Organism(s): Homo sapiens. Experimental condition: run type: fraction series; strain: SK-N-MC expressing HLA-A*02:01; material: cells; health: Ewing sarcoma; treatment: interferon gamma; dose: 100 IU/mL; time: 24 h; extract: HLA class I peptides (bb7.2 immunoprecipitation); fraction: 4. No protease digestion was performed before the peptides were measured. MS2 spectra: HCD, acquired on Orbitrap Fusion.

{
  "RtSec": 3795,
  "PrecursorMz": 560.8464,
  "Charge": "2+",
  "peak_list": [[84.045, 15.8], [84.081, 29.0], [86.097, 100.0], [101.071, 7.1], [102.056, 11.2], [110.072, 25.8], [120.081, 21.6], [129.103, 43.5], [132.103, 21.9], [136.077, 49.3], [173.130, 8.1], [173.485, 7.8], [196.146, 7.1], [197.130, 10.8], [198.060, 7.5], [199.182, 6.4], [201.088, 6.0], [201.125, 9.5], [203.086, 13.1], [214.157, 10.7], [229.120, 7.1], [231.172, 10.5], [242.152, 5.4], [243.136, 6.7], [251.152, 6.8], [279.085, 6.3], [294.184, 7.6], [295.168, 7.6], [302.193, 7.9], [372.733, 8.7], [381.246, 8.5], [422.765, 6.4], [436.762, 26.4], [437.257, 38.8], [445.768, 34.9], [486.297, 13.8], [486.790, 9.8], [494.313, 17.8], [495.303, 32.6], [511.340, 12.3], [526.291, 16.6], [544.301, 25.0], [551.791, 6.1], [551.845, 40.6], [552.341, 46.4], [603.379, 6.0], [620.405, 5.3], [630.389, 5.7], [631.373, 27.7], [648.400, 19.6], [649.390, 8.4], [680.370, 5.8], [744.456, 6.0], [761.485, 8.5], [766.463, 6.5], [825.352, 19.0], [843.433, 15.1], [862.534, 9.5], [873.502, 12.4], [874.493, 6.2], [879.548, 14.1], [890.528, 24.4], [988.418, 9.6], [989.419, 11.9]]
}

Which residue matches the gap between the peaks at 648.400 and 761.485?
For a gap of 113.085, the match is leucine or isoleucine (L/I), with residue mass 113.084.

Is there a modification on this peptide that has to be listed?
No, there is none to report.

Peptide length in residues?
Its length is 9 residues.

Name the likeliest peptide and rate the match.
QLLRHLEVI (confidence 99%)

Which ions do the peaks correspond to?
84.045: immonium E-H2O, 86.097: immonium L/I, 101.071: a1, 102.056: immonium E, 110.072: immonium H, 132.103: y1, 201.125: int. EV-CO, 214.157: a2, 229.120: int. EV, 231.172: y2, 242.152: b2, 243.136: int. LE, 251.152: int. HL, 372.733: b6-NH3^2, 381.246: b6^2, 436.762: b7-H2O^2, 437.257: b7-NH3^2, 445.768: b7^2, 486.297: b8-H2O^2, 486.790: b8-NH3^2, 494.313: b4-NH3, 495.303: b8^2, 511.340: b4, 551.845: precursor-H2O^2, 552.341: precursor-NH3^2, 620.405: a5, 630.389: b5-H2O, 631.373: b5-NH3, 648.400: b5, 744.456: b6-NH3, 761.485: b6, 766.463: y6, 862.534: a7, 873.502: b7-NH3, 879.548: y7, 890.528: b7

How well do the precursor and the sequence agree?
Calc. m/z 560.8455, error +1.6 ppm.

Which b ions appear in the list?
b2, b4, b5, b6, b7 and b8.

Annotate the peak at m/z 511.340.
The peak at m/z 511.340 comes from b4, that is, the first 4 residues (QLLR), charge 1+.

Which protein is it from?
Protein CIP2A (CIP2A, Q8TCG1), residues 28 to 36.